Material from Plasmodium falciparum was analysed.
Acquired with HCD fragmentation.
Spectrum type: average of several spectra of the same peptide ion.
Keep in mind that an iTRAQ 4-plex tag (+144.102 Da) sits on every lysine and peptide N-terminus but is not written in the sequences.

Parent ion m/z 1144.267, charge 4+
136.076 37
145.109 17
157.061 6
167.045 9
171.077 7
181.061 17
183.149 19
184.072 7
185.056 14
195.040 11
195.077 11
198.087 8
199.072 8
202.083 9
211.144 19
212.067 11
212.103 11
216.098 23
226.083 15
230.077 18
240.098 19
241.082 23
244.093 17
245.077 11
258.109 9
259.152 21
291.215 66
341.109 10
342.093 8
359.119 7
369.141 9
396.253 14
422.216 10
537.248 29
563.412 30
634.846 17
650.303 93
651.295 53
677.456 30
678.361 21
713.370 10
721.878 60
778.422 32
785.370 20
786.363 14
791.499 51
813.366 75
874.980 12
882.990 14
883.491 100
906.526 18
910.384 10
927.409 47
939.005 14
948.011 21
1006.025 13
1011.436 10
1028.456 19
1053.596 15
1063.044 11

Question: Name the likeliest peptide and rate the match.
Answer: NYNNYNTSQQEEDDNSFNENDEPLISSSQFDNNKK [99%]

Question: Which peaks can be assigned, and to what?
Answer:
291.22  y1
563.41  y2
677.46  y3
791.50  y4
396.25  y4^2
906.53  y5
1053.60  y6
634.85  y8^2
678.36  y9^2
721.88  y10^2
778.42  y11^2
883.49  y13^2
948.01  y14^2
259.15  b1
422.22  b2
650.30  b4
813.37  b5
927.41  b6
1028.46  b7
713.37  y10-NH3^2
874.98  y13-NH3^2
939.01  y14-H2O^2
910.38  b6-NH3
1011.44  b7-NH3
785.37  a5
183.15  internal PL-CO
184.07  internal NS-H2O
198.09  internal NT-H2O
202.08  internal NS
211.14  internal PL
216.10  internal NT
226.08  internal NE-H2O
230.08  internal DN
240.10  internal QE-H2O
244.09  internal NE
245.08  internal ED
258.11  internal QE
341.11  internal END-H2O
359.12  internal END
136.08  imm Y
145.11  tag ion
651.30  b4 iso1
786.36  a5 iso1

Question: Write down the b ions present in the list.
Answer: b1, b2, b4, b5, b6 and b7.

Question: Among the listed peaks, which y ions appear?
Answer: y1, y2, y3, y4, y5, y6, y8, y9, y10, y11, y13 and y14.

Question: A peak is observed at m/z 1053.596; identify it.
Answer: The peak at m/z 1053.596 comes from y6, that is, the last 6 residues (FDNNKK), charge 1+.